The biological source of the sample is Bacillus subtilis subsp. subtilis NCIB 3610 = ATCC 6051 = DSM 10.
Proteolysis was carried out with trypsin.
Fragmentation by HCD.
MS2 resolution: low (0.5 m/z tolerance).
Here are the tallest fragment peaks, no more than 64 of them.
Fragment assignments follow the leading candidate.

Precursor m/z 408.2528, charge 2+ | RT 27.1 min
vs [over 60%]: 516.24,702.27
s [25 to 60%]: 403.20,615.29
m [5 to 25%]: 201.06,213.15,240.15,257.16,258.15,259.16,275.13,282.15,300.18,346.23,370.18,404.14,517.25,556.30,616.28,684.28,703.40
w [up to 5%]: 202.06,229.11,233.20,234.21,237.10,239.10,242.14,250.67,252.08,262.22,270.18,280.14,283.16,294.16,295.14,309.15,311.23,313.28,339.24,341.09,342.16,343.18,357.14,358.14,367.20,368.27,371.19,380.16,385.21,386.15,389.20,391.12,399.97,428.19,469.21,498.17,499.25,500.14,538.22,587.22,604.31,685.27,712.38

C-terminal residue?
That is lysine (K).

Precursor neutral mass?
(m/z − 1.00728) × 2 = 814.491 Da.

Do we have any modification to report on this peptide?
Negative.

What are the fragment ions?
275.13 is y2, 346.23 is y3, 403.20 is y4, 516.24 is y5, 615.29 is y6, 702.27 is y7, 201.06 is b2, 300.18 is b3, 257.16 is y2-H2O, 258.15 is y2-NH3, 386.15 is y4-NH3, 499.25 is y5-NH3, 282.15 is b3-H2O, 404.14 is y4+i, 517.25 is y5+i, 616.28 is y6+i, 703.40 is y7+i

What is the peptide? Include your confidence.
ISVLGAQK
Assignment confidence: 0.99